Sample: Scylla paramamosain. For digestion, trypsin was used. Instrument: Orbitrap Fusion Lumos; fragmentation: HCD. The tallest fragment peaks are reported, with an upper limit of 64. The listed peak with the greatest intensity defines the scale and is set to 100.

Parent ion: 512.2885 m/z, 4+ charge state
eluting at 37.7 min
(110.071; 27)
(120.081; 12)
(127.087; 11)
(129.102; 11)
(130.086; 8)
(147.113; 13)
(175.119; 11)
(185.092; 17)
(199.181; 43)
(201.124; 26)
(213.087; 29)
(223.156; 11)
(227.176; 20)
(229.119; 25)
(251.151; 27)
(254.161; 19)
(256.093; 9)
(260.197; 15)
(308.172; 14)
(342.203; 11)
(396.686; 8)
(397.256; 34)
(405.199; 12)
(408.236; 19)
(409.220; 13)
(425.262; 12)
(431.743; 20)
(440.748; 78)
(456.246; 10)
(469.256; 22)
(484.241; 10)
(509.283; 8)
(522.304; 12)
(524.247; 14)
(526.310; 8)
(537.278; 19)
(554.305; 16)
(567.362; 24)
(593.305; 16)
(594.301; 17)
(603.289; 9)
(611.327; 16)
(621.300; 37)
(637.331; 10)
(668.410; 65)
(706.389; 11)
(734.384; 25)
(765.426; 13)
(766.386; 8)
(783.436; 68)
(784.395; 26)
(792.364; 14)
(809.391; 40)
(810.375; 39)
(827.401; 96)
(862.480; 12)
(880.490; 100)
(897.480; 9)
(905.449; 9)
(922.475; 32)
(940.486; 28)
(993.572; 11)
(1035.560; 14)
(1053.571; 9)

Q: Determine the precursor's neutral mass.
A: Take the m/z, subtract 1.00728, multiply what remains by 4, and you get 2045.125 Da.

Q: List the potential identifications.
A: RPK(+43.01)EGTDLLLPDTGLHLK, probability 85%

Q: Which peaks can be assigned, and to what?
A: 110.071 is immonium H, 129.102 is y1-H2O+, 130.086 is y1-NH3+, 147.113 is y1+, 185.092 is int. PD-CO, 199.181 is int. LL-CO, 201.124 is int. DL-CO, 213.087 is int. PD, 223.156 is int. LH-CO, 227.176 is int. LL, 229.119 is int. DL, 251.151 is int. LH, 254.161 is b2+, 260.197 is y2+, 308.172 is int. GLH, 342.203 is int. DLL, 397.256 is y3+, 405.199 is b7-H2O++, 408.236 is b3-NH3+, 409.220 is int. TGLH, 425.262 is b3+, 431.743 is y8-H2O++, 440.748 is y8++, 484.241 is int. PDTGL, 526.310 is a4+, 537.278 is b4-NH3+, 554.305 is b4+, 567.362 is y5+, 594.301 is b5-NH3+, 611.327 is b5+, 621.300 is int. PDTGLH, 668.410 is y6+, 765.426 is y7-H2O+, 783.436 is y7+, 809.391 is b7-H2O+, 810.375 is b7-NH3+, 827.401 is b7+, 862.480 is y8-H2O+, 880.490 is y8+, 922.475 is b8-H2O+, 940.486 is b8+, 993.572 is y9+, 1035.560 is b9-H2O+, 1053.571 is b9+

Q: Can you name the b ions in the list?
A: b2, b3, b4, b5, b7, b8 and b9.

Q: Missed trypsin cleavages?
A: Zero missed sites.

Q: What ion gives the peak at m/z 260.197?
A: Ion: y2+. m/z: 260.197. Corresponds to the last 2 residues (LK), charge 1+.